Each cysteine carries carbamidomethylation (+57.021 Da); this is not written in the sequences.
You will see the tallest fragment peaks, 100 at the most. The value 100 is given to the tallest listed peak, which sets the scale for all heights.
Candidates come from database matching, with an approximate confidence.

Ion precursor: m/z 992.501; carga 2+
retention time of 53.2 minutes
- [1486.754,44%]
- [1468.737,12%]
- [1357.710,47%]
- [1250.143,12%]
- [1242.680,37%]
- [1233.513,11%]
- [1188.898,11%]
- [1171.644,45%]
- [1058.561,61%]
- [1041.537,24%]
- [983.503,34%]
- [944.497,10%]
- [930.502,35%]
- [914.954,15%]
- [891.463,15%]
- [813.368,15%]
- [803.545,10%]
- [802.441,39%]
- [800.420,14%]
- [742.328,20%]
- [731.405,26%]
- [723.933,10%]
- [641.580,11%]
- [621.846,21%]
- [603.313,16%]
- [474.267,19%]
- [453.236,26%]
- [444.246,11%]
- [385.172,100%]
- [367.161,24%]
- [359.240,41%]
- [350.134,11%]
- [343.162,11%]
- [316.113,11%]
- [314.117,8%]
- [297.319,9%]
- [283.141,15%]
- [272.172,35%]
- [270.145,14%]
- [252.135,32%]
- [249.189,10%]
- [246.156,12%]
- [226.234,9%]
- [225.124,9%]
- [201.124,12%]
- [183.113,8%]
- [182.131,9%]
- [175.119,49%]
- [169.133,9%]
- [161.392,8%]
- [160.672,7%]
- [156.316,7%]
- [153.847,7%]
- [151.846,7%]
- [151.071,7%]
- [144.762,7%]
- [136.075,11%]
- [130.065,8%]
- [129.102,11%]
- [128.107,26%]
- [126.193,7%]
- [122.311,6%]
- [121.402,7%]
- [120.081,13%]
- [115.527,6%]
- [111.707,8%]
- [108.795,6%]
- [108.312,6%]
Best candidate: [Acetyl]-LNDLEDALQQAKEDLAR, highly likely, 85%
Modified residues: acetylation on the N-terminus; Calculated mass: 1982.9909 Da; Intensity explained: 67%; Cleavages seen: 16 of 16; From protein: Keratin, type II cytoskeletal 1 (KRT1, P04264); Position in protein: 444-460; Neutral mass: 1982.987 Da
Identified fragments: y1 (175.119); y2 (246.156); y3 (359.240); y4 (474.267); y5 (603.313); y6 (731.405); y7 (802.441); y8 (930.502); y9 (1058.561); y10 (1171.644); y11 (1242.680); y11^2 (621.846); y12 (1357.710); y13 (1486.754); y14^2 (800.420); y16^2 (914.954); b2 (270.145); b3 (385.172); b6 (742.328); b7 (813.368); y9-NH3 (1041.537); y13-H2O (1468.737); b2-H2O (252.135); b3-H2O (367.161); a1 (128.107); precursor-H2O^2 (983.503); EDA internal (316.113); NDL internal (343.162)

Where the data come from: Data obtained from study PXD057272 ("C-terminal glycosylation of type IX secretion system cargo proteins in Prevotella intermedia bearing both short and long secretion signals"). The sample under study is from Prevotella intermedia ATCC 25611 = DSM 20706. Conditions of this sample: strain: ATCC 25611; medium: brain-heart infusion and tryptic soy broth with hemin, vitamin K and cysteine; time: 24 h growth. The digest was prepared with trypsin. The mass spectrometer used for acquisition was Orbitrap Fusion Lumos.